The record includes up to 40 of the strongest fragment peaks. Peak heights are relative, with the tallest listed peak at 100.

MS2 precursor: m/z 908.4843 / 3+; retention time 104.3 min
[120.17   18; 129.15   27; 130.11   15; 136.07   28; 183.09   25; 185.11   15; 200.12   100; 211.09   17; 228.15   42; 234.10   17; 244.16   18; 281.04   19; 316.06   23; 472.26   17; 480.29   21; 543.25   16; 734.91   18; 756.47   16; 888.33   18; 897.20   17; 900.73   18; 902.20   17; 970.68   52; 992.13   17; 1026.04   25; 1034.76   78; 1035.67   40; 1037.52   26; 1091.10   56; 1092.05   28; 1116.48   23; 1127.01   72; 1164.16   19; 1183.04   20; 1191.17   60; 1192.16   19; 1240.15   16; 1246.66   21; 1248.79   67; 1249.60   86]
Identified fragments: F immonium at 120.17 | y1-H2O at 129.15 | Y immonium at 136.07 | a2 at 200.12 | b2-NH3 at 211.09 | b2 at 228.15 | y2 at 234.10 | b4 at 472.26 | y4 at 480.29 | b5 at 543.25 | y6 at 756.47 | y15++ at 897.20 | y16++ at 970.68 | y17++ at 1034.76 | y9 at 1037.52 | y18++ at 1091.10 | y19++ at 1127.01 | y20++ at 1191.17 | y21++ at 1248.79
Best hit: NLDEAIQFINDREKPLALYVFSK
P(correct): 0.99
Modified residues: none; Elemental formula: C125H195N31O37; Theoretical neutral mass: 2722.4330 Da; Explained intensity: 60%; Bond coverage: 11 of 22; Precursor neutral mass: 2722.431 Da

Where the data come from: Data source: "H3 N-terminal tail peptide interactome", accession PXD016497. Material from Xenopus laevis was analysed. Recorded for this sample: material: egg extract; extract: biotinylated H3.3 N-terminal tail peptide pull-down, streptavidin beads. For digestion, trypsin was used. The peptide ions were fragmented by HCD; the mass spectrometer was Orbitrap Fusion. Fragment masses are of low resolution, good to about 0.5 m/z.